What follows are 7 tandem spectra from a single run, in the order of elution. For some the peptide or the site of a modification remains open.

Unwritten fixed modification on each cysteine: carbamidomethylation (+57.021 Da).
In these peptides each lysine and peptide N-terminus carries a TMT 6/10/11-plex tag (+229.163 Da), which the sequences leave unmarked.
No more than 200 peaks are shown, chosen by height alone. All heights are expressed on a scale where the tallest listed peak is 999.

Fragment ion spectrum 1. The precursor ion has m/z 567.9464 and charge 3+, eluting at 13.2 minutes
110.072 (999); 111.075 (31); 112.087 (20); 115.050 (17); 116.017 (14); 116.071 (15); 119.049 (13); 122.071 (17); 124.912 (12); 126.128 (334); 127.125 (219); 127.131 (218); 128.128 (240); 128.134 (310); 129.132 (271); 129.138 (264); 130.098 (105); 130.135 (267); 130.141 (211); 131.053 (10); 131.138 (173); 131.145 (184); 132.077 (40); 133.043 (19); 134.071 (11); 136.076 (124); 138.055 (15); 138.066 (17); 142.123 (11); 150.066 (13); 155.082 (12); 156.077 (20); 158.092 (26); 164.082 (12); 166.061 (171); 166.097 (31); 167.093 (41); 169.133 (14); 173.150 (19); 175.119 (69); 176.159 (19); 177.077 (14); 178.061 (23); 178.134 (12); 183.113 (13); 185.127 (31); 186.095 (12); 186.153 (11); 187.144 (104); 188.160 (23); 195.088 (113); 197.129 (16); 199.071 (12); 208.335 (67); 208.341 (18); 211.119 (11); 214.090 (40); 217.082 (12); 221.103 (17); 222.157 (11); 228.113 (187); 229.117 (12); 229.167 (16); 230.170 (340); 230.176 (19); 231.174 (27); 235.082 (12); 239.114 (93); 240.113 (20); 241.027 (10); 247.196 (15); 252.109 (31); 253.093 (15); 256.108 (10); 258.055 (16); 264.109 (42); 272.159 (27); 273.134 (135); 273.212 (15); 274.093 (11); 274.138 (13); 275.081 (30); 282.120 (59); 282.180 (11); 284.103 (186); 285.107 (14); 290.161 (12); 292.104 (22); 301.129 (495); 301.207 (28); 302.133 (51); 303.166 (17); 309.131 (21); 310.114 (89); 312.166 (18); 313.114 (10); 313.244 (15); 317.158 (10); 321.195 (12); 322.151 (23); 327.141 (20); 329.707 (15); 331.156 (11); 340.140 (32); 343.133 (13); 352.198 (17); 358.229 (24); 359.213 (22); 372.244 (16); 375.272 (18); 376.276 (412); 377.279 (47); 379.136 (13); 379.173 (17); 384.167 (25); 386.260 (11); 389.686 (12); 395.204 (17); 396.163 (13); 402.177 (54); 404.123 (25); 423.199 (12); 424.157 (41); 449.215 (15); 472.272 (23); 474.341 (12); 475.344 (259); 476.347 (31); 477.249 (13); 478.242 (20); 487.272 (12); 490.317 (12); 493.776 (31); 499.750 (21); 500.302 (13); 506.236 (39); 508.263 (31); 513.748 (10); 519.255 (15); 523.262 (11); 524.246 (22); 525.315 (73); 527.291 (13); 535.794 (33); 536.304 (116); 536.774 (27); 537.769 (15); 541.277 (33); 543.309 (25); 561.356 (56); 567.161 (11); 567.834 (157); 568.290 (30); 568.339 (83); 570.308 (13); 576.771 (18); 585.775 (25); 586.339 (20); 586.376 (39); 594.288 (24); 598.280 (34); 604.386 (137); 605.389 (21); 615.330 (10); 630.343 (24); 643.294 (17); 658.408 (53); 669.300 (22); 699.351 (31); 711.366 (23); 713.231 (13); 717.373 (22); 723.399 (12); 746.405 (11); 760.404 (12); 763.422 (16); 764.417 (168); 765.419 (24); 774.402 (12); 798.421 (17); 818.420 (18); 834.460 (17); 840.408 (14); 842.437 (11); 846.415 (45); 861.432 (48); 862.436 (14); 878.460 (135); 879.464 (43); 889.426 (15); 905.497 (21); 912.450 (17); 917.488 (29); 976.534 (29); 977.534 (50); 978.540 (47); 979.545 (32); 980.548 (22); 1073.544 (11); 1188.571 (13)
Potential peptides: no reliable match
Measured neutral mass: 1700.817 Da

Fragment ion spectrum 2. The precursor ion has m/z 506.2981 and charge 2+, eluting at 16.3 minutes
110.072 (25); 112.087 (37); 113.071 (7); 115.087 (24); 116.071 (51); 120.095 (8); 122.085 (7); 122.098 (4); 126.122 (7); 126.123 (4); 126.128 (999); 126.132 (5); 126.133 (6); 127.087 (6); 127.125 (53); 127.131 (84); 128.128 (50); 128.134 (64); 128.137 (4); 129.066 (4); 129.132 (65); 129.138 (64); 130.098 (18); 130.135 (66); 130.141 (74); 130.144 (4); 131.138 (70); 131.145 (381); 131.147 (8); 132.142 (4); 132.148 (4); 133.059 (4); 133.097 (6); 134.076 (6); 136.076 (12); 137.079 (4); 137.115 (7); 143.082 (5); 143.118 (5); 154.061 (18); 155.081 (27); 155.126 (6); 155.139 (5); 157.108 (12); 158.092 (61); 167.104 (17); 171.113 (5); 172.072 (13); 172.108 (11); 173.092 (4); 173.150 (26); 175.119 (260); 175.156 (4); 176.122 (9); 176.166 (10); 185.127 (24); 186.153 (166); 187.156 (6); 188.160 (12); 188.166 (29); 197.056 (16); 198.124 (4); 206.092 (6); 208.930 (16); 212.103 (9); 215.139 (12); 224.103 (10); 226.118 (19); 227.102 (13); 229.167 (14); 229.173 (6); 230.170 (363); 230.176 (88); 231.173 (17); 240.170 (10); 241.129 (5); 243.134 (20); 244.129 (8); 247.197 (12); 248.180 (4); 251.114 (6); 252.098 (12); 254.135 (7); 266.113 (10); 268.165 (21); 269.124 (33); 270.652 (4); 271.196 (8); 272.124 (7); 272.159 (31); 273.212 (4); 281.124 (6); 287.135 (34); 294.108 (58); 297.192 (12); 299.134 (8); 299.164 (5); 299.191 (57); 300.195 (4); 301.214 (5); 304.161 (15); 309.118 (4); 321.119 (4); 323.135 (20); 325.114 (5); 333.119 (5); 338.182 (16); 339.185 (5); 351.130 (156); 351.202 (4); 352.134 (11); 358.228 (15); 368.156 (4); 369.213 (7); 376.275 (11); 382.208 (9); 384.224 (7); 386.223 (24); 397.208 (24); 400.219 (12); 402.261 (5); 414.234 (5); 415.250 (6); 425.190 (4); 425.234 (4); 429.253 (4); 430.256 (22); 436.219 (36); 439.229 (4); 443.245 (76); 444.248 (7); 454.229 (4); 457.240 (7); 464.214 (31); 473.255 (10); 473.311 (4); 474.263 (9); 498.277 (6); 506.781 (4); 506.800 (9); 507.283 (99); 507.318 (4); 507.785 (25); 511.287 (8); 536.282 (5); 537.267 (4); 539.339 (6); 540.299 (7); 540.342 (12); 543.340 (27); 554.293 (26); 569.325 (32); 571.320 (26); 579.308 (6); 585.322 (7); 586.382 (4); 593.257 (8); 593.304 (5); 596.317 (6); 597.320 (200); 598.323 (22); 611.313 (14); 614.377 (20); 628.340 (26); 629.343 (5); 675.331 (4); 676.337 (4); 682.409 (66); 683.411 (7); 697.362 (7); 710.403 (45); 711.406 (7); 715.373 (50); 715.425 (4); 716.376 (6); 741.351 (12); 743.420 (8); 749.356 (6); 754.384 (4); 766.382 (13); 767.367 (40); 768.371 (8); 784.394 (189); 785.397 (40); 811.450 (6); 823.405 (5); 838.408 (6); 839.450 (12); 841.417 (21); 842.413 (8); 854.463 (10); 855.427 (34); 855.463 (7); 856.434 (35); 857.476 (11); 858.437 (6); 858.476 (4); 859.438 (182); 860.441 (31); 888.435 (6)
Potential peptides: unknown
Measured neutral mass: 1010.582 Da

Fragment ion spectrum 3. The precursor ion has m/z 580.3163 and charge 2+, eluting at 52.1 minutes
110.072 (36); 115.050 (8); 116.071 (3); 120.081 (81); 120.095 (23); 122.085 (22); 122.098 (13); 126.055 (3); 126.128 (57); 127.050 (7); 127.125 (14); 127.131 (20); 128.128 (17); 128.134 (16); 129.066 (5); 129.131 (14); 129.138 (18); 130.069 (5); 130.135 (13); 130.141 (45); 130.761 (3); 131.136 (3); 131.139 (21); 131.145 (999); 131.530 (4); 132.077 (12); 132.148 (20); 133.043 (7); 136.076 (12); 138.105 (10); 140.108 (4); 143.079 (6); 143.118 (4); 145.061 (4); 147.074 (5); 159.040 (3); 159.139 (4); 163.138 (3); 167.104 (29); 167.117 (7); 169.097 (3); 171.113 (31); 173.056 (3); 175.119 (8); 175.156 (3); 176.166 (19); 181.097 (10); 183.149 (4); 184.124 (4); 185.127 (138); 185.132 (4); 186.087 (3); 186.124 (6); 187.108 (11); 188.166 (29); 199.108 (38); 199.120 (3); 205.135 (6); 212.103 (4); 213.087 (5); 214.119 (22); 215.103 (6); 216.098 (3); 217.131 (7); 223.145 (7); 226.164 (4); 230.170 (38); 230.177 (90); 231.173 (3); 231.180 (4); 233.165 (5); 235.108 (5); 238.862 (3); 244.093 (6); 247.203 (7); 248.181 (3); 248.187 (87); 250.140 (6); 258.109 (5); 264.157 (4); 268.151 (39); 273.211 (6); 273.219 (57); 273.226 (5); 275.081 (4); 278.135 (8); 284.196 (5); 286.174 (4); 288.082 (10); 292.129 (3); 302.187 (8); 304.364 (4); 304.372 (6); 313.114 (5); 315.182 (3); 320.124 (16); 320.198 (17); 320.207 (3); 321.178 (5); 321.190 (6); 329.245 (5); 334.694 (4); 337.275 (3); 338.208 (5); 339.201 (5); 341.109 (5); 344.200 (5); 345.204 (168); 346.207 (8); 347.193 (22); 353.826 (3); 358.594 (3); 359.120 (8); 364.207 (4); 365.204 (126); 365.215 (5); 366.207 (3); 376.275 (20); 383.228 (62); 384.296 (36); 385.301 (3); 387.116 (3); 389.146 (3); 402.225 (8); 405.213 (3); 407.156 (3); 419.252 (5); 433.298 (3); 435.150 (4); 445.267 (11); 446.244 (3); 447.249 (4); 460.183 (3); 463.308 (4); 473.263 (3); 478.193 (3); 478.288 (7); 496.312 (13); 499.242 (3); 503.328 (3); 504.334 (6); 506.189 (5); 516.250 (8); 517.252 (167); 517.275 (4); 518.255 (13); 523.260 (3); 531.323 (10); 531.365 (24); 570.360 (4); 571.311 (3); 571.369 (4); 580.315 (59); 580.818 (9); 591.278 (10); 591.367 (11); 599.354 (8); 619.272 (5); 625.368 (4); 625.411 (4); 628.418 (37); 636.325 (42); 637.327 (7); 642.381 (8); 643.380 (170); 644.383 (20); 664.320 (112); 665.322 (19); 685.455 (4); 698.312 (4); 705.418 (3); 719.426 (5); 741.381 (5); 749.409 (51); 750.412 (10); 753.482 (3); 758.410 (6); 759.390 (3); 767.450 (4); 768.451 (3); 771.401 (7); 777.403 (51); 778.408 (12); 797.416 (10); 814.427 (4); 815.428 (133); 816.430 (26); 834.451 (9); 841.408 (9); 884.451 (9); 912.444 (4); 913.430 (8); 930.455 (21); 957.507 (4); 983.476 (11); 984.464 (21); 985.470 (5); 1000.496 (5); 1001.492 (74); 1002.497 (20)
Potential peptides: not identified
Measured neutral mass: 1158.618 Da

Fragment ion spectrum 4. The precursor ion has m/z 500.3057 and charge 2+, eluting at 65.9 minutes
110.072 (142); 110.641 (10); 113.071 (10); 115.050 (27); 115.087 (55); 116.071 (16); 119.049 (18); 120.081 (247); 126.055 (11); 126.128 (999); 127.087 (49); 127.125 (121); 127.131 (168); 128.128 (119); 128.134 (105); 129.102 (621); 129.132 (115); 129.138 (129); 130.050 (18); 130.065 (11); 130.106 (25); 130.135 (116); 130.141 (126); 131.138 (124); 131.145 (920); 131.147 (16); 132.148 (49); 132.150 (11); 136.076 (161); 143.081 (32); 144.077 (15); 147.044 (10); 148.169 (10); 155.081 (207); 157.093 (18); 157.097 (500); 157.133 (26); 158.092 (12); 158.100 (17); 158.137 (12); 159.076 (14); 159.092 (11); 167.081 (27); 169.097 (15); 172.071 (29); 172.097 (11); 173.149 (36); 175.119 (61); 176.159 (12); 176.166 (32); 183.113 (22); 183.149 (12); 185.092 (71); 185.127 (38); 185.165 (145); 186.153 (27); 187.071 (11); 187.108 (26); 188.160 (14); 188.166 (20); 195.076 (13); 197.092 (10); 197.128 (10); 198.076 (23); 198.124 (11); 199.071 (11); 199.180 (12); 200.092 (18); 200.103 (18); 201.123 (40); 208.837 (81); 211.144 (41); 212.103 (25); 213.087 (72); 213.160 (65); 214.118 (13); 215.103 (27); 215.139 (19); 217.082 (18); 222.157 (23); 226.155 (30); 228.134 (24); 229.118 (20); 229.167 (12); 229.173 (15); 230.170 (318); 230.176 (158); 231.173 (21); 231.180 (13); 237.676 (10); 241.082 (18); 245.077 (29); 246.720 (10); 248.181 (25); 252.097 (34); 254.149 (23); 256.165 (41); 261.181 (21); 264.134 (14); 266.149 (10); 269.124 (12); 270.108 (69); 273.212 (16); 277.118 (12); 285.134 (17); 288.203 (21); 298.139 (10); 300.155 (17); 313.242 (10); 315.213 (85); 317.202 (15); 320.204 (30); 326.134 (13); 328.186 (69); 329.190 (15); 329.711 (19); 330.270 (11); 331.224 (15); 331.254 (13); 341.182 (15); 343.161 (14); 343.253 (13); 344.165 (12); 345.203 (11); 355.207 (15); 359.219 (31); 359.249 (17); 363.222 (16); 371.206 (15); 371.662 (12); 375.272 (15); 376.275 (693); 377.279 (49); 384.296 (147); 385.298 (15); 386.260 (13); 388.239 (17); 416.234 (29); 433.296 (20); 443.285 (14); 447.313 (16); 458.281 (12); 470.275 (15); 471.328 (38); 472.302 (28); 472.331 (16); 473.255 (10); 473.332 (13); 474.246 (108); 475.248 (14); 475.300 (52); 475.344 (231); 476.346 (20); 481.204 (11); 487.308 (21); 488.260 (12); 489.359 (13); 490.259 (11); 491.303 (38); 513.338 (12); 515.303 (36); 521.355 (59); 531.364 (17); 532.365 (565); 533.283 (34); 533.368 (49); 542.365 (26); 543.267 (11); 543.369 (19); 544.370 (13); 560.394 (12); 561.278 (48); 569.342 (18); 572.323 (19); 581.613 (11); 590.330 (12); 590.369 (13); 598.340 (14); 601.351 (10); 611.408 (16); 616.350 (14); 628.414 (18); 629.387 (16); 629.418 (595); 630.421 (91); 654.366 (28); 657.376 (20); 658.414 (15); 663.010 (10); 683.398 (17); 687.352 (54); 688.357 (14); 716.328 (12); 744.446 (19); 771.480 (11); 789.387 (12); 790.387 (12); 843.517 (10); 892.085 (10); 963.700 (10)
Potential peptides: unassigned
Measured neutral mass: 998.597 Da

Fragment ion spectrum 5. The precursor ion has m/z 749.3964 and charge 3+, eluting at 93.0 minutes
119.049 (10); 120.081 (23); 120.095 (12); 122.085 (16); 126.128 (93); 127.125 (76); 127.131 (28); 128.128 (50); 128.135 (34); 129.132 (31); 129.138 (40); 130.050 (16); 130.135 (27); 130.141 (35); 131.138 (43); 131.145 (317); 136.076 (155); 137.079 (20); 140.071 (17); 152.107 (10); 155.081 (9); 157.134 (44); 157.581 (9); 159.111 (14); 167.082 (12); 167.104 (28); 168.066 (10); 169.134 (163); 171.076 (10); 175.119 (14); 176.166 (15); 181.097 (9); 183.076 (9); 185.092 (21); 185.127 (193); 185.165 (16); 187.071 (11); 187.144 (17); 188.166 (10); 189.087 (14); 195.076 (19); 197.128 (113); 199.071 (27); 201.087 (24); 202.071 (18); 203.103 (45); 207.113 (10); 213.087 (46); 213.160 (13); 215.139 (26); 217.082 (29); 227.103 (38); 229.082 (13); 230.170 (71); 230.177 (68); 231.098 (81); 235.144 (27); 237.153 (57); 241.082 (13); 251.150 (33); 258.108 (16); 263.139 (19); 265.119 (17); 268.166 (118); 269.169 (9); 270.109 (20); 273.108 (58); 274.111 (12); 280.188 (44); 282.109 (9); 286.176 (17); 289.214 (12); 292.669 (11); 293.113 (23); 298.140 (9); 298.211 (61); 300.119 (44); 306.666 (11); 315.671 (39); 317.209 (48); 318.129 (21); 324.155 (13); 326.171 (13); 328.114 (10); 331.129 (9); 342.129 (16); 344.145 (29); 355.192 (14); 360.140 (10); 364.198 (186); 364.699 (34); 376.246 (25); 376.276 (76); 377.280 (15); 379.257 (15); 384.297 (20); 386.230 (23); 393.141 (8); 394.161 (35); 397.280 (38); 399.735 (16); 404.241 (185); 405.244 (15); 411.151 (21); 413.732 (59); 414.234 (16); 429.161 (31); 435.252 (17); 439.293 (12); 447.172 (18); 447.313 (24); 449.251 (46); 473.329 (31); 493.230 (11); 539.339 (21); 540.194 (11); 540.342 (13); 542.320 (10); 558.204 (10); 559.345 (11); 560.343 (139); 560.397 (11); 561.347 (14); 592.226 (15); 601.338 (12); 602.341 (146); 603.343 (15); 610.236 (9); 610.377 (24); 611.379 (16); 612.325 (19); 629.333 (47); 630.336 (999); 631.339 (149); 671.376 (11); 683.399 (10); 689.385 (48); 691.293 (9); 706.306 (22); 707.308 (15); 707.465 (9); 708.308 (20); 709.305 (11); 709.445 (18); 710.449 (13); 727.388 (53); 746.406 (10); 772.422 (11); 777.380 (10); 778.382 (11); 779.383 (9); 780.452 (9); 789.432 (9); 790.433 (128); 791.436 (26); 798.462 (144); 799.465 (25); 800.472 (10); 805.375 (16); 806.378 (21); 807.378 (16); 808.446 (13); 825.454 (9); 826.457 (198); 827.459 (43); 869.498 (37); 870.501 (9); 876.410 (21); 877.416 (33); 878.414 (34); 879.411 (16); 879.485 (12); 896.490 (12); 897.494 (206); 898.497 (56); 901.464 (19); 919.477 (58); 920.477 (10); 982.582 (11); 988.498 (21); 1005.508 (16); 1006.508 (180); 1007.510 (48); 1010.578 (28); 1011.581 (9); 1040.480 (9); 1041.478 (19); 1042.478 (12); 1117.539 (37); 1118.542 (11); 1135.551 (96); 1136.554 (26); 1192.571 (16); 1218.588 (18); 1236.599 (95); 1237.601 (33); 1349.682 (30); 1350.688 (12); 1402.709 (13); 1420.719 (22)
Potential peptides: unknown
Measured neutral mass: 2245.167 Da

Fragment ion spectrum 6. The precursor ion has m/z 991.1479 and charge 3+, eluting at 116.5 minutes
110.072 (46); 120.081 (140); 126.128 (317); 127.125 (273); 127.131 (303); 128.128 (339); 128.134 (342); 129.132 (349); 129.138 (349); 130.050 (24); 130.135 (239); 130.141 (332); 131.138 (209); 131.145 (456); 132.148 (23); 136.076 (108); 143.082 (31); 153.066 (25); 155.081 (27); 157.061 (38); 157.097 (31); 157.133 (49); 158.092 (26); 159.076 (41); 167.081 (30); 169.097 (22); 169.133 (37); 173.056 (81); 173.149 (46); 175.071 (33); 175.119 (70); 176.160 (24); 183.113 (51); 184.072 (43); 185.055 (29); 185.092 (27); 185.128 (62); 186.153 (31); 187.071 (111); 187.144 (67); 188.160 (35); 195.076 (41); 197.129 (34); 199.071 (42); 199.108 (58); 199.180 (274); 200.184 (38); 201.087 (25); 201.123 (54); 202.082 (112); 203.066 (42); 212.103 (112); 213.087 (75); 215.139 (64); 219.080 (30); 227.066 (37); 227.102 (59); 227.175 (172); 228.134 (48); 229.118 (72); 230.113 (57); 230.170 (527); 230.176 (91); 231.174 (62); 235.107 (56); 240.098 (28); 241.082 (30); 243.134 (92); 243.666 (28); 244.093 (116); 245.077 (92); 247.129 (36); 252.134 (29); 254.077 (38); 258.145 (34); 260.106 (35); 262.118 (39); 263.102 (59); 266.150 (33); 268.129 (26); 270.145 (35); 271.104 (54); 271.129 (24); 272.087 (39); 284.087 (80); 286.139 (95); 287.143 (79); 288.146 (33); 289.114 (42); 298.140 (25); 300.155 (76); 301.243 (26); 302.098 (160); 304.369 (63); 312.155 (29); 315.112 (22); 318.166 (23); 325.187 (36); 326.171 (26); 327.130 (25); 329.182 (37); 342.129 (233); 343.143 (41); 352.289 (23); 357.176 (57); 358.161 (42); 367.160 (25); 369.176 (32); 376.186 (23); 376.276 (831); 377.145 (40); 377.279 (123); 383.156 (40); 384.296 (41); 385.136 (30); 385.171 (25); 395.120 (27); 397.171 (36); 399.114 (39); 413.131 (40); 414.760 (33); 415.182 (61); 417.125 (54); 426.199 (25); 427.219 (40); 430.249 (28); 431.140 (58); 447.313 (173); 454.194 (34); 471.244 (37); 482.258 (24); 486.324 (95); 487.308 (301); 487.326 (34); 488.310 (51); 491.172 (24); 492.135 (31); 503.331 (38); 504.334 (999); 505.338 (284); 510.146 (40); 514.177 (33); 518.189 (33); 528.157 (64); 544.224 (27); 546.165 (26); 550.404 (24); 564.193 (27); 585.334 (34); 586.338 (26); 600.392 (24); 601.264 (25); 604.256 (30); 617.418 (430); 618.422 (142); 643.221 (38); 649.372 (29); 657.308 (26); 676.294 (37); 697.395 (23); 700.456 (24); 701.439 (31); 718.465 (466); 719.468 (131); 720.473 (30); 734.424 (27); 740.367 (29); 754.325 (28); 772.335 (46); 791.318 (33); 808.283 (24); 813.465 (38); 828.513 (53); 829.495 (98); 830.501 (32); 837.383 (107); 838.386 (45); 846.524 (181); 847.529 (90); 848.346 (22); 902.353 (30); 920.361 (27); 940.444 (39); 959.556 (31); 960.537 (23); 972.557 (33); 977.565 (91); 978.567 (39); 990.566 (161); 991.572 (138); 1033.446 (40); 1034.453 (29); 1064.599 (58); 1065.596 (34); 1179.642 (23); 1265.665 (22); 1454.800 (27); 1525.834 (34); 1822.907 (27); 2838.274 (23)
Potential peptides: no confident match
Measured neutral mass: 2970.422 Da

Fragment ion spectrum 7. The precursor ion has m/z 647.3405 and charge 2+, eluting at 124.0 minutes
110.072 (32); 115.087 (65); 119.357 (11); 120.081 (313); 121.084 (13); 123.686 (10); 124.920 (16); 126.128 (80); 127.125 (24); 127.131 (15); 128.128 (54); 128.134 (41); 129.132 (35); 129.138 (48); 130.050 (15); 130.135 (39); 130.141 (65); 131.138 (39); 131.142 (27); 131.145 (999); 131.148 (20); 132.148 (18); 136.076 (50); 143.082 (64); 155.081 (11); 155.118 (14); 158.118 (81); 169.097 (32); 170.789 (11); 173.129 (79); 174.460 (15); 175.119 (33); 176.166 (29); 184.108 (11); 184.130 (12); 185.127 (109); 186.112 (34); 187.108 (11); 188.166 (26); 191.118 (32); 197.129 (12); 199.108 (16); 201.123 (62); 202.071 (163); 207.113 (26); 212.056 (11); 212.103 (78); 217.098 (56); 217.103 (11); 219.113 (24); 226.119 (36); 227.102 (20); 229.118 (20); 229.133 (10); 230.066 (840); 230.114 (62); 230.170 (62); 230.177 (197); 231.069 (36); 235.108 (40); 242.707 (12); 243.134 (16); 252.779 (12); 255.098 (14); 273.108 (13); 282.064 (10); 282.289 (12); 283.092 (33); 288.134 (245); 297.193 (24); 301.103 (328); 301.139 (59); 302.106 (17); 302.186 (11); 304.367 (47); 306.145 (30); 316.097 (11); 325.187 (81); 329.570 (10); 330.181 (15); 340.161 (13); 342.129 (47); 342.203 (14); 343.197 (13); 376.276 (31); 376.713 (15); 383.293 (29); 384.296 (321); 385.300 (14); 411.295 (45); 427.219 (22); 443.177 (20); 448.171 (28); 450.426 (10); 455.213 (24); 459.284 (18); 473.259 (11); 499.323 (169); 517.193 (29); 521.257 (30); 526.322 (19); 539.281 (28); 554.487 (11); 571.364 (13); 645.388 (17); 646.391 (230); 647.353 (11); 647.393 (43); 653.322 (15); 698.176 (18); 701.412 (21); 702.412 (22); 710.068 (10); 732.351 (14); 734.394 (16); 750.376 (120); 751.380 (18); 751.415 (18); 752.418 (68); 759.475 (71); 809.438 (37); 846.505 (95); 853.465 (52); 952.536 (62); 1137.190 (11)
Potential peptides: no peptide assigned
Measured neutral mass: 1292.666 Da

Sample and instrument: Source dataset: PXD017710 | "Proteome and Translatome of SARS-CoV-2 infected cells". The sample originates from Homo sapiens. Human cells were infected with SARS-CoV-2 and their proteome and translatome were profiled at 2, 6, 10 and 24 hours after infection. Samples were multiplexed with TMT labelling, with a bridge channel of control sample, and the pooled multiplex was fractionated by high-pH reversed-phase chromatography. Conditions of this sample: run type: fraction series; material: cells; fraction: 2. Proteins were digested with trypsin. Instrument: Q Exactive HF, HCD.